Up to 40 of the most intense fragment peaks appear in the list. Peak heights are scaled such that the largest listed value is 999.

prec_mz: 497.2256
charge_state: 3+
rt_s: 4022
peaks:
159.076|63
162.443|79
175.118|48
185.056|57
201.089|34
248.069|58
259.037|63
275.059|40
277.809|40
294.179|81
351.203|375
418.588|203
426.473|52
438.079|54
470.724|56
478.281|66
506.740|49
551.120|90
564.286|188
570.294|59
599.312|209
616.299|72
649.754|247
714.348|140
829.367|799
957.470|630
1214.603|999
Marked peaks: 294.179: y2 +FK, 351.203: y3 +G, 599.312: y5 +TF, 714.348: y6 +D, 829.367: y7 +D, 957.470: y8 +K, 564.286: y10²⁺ +GL, 1214.603: y11 +S, 470.724: y8-NH3²⁺, 248.069: a2
Top candidate: DC(+57.02)SGLKDDTFGFK
Certainty: almost certain, 99%
Precursor error: -0.4 ppm
Explained intensity: 73%
Backbone bonds with an ion: 8 of 12
Protein match: Sodium/potassium-transporting ATPase subunit beta (LOC113050597, A0A6P6KBA8)
Protein positions: 155-167
Order taken from the database: D1-C2, G4-L5, T9-F10, F12-K13

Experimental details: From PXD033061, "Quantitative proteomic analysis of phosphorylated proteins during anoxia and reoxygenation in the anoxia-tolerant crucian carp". This sample is of Carassius carassius origin. The sample: material: brain; extract: phosphopeptides (TiO2 enrichment). Digest: trypsin. Analysis was carried out on Q Exactive.